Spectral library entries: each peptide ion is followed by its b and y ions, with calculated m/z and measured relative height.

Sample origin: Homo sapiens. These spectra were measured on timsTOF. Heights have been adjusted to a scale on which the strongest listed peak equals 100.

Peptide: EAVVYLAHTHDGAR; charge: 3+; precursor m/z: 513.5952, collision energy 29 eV
278.14 29 y5++
300.16 30 b3
303.18 21 y3
397.19 43 y7++
399.22 11 b4
418.20 29 y4
432.71 33 y8++
489.25 58 y9++
555.26 17 y5
562.29 89 b5
570.78 100 y10++
620.32 23 y11++
647.31 6 b12++
656.31 87 y6
669.85 33 y12++
705.37 18 y13++
793.37 32 y7
864.41 50 y8
977.49 17 y9
1140.55 13 y10

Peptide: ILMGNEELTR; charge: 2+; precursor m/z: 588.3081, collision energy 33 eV
276.17 13 y2
358.22 17 b3
389.25 22 y3
518.29 39 y4
529.28 18 b5
647.34 9 y5
761.38 29 y6
787.37 8 b7
818.40 34 y7
900.45 7 b8
949.44 100 y8
1062.52 15 y9

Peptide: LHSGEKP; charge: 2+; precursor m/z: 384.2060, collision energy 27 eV
244.17 70 y2
251.15 90 b2
517.26 100 y5
524.25 88 b5
652.34 61 b6
654.32 78 y6